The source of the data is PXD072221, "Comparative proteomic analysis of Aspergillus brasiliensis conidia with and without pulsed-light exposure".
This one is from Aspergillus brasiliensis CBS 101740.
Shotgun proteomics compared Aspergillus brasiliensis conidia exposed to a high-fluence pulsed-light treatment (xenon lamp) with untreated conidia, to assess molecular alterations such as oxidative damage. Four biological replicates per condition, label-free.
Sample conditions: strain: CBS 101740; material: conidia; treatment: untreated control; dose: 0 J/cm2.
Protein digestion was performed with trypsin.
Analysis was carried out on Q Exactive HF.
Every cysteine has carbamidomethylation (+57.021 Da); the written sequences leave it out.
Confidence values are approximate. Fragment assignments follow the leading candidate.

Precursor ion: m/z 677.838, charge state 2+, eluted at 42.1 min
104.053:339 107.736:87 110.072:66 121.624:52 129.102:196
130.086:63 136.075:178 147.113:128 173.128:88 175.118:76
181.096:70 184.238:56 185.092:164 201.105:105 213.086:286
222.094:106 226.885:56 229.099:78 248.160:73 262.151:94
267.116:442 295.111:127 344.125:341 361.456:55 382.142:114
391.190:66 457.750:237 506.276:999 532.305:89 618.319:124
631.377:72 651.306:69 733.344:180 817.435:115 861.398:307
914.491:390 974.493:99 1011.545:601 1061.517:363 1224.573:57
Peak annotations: 104.053 = imm M, 129.102 = y(1)-H2O, 130.086 = y(1)-NH3, 147.113 = y(1), 185.092 = internal-PD-CO, 201.105 = a(2), 213.086 = internal-PD, 229.099 = b(2), 248.160 = y(2), 344.125 = b(3), 457.750 = y(9)++, 506.276 = y(10)++, 532.305 = y(5), 631.377 = y(6), 817.435 = y(8), 914.491 = y(9), 1011.545 = y(10)
Peptide: MPDPPGEVGNLTK
Est. probability: 99%
Modifications: none
Elemental formula: C58H95N15O20S
Calculated mass: 1353.6599 Da
Protein match: Uncharacterized protein (ASPBRDRAFT_191808, A0A1L9UV60)
Precursor neutral mass: 1353.661 Da
Apparently also in the isolation window: MYSLQDNIESR (2+, m/z 678.31): 175.118 = y(1), 262.151 = y(2), 295.111 = b(2), 382.142 = b(3), 391.190 = y(3), 618.319 = y(5), 733.344 = y(6), 861.398 = y(7), 974.493 = y(8), 1061.517 = y(9)